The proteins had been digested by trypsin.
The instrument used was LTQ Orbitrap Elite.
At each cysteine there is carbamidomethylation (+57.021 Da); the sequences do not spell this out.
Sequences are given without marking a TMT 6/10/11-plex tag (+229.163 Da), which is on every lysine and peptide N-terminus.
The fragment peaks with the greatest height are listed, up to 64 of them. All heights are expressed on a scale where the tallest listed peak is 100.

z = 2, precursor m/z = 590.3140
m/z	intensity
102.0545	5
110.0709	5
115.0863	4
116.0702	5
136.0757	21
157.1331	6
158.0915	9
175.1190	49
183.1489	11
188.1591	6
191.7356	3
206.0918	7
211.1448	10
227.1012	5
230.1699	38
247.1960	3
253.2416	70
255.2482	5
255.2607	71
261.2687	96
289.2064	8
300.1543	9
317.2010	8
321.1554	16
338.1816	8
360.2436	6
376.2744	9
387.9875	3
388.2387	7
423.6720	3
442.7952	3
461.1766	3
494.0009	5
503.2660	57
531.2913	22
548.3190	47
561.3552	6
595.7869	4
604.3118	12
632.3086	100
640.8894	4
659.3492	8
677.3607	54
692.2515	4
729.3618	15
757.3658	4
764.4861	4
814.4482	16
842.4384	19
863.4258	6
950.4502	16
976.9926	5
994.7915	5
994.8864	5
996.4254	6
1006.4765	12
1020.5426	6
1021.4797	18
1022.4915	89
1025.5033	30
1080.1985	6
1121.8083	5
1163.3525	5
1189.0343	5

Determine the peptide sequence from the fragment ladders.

Neutral precursor mass: 1178.613 Da, from m/z 590.3140 at charge 2+.

y ladder as read from the C-terminus, with water plus a proton (19.018) as the base:
y1 175.1190: +156.1012 = R
y2 338.1816: +163.0626 = Y
y4 548.3190: +210.1374 = tentatively L/I + P, order unknown
y5 677.3607: +129.0417 = E
y ion 863.4258: +186.0651 = tentatively W, or A + D, or E + G, order unknown
From the last y ion to the whole peptide (MH+): 316.19 = S with the terminal +229.16

b series, read from the N-terminus, starting from a proton (1.007):
b1 317.2010: +316.1937 = S with the terminal +229.16
b2 388.2387: +71.0377 = A
b3 503.2660: +115.0273 = D
b4 632.3086: +129.0426 = E
b5 729.3618: +97.0532 = P
b6 842.4384: +113.0766 = L/I
Taking water and the last b ion from MH+ leaves 319.17 = tentatively R + Y, order unknown

Peptide match SADEPIYR; calc. mass 1178.613 Da. The ladders do not distinguish L from I.

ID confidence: 99%
Peak identities: 175.1190 is y_1, 338.1816 is y_2, 548.3190 is y_4, 677.3607 is y_5, 863.4258 is y_7, 317.2010 is b_1, 388.2387 is b_2, 503.2660 is b_3, 632.3086 is b_4, 729.3618 is b_5, 842.4384 is b_6, 158.0915 is y_1-NH3, 321.1554 is y_2-NH3, 531.2913 is y_4-NH3, 659.3492 is y_5-H2O, 289.2064 is a_1, 360.2436 is a_2, 604.3118 is a_4, 814.4482 is a_6, 183.1489 is internal PI-CO, 211.1448 is internal PI, 227.1012 is internal EP, 102.0545 is immonium E, 136.0757 is immonium Y, 230.1699 is cleaved tag